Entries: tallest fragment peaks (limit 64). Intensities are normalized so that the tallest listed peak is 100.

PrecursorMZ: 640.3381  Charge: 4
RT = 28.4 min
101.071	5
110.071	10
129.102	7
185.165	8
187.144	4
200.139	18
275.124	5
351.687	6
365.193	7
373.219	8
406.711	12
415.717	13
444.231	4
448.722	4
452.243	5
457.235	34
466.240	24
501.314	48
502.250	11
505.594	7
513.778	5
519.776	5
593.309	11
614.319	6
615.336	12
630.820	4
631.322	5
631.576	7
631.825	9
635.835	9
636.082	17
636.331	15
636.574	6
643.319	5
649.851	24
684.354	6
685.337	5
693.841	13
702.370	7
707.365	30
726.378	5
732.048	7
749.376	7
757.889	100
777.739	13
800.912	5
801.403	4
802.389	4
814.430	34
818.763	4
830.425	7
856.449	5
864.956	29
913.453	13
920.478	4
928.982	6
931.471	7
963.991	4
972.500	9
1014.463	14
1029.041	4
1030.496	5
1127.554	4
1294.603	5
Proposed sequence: NLHHISQTLTDLFHREDPTRK, probability 99%
Calculated mass: 2557.3150 Da | Intensity explained: 81% | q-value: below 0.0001 | Precursor neutral mass: 2557.323 Da | Order not fixed by the main ion series: N1-L2, H14-D17, P18-K21
Fragment matches:
101.071	imm. Q
110.071	imm. H
129.102	y1-H2O
200.139	a2
275.124	int HH
351.687	b6²⁺
365.193	b3
406.711	b7-H2O²⁺
415.717	b7²⁺
457.235	b8-H2O²⁺
466.240	b8²⁺
501.314	y4
502.250	b4
505.594	y12³⁺
513.778	b9-H2O²⁺
519.776	y8²⁺
593.309	y9²⁺
615.336	b5
630.820	b11²⁺
631.322	b11²⁺ iso1
635.835	precursor-H2O⁴⁺
636.082	precursor-NH3⁴⁺
636.331	precursor-NH3⁴⁺ iso1
649.851	y10²⁺
684.354	b6-H2O
685.337	b6-NH3
702.370	b6
707.365	y11²⁺
732.048	y18³⁺
749.376	y12-NH3²⁺
757.889	y12²⁺
777.739	y19³⁺
814.430	y13²⁺
830.425	b7
856.449	y14-NH3²⁺
864.956	y14²⁺
920.478	y15-NH3²⁺
928.982	y15²⁺
931.471	b8
963.991	y16-NH3²⁺
972.500	y16²⁺
1029.041	y17²⁺

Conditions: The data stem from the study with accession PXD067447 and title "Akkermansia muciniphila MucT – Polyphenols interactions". The origin of the sample is Akkermansia muciniphila ATCC BAA-835. The sample was digested using trypsin. Data were collected with HCD fragmentation on Orbitrap Exploris 480.